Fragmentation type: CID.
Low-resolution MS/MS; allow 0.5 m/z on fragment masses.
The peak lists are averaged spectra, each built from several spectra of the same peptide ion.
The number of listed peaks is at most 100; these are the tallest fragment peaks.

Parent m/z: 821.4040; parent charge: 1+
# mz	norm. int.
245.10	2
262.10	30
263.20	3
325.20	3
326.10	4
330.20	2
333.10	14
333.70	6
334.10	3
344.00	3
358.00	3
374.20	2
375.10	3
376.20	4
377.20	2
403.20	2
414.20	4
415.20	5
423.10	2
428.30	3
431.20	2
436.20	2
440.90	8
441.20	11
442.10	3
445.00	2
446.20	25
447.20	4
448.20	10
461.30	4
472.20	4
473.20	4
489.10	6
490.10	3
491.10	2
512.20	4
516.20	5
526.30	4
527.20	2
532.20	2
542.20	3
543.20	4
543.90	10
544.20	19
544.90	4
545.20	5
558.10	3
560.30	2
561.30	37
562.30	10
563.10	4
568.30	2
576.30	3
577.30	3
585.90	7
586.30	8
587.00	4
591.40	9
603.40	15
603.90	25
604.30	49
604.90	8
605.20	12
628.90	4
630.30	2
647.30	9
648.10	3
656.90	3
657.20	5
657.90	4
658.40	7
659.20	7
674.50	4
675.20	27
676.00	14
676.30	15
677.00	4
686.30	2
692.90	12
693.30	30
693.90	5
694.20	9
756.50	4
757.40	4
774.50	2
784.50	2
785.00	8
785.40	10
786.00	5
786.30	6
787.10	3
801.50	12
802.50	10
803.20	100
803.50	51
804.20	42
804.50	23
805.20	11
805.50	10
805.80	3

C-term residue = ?
Lysine (K)

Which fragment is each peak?
333.10 y3 | 446.20 y4 | 561.30 y5 | 604.30 b5 | 675.20 b6 | 586.30 b5-H2O | 647.30 a6 | 803.20 p-H2O | 447.20 y4 isotope | 562.30 y5 isotope

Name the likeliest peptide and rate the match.
YPDLDAK (near certain)

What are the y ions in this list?
y3, y4 and y5.

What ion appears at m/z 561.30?
The m/z 561.30 peak is y5, meaning the last 5 residues (DLDAK), charge 1+.

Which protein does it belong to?
Aspartate--ammonia ligase (asnA, P00963), residues 177 to 183.

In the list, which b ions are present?
b5 and b6.